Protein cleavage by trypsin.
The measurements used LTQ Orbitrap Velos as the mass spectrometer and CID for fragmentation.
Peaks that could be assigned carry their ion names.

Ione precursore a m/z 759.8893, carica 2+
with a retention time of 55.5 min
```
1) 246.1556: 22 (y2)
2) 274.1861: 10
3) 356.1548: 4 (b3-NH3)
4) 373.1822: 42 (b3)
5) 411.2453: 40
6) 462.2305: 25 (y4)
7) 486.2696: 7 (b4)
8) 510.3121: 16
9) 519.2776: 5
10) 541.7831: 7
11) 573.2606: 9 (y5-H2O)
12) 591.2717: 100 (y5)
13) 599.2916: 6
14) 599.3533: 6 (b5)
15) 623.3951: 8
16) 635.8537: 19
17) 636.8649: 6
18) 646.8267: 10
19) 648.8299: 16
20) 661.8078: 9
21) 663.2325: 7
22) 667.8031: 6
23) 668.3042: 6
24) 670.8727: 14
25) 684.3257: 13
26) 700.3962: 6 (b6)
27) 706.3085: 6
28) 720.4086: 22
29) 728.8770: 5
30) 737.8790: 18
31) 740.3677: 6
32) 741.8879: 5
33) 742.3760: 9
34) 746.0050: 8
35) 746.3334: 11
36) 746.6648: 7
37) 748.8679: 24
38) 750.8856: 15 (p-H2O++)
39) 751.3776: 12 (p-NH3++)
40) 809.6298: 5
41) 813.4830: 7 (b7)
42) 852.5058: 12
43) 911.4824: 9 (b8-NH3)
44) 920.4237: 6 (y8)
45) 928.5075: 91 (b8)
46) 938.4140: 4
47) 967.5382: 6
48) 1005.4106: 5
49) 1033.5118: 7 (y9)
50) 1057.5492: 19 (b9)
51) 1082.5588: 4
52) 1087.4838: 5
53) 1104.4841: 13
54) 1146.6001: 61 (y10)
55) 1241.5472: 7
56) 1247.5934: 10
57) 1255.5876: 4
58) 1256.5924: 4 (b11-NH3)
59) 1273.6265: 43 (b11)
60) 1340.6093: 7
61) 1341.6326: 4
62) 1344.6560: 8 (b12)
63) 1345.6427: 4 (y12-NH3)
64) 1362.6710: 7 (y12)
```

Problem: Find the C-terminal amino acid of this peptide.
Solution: R = arginine.

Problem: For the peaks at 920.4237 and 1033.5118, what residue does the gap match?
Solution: The spacing of 113.0881 matches leucine or isoleucine (L/I), whose residue mass is 113.0841.

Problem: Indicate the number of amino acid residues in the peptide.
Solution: 13 residues.

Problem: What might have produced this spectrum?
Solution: RTDLLTIN(deam)ESEAR, 99%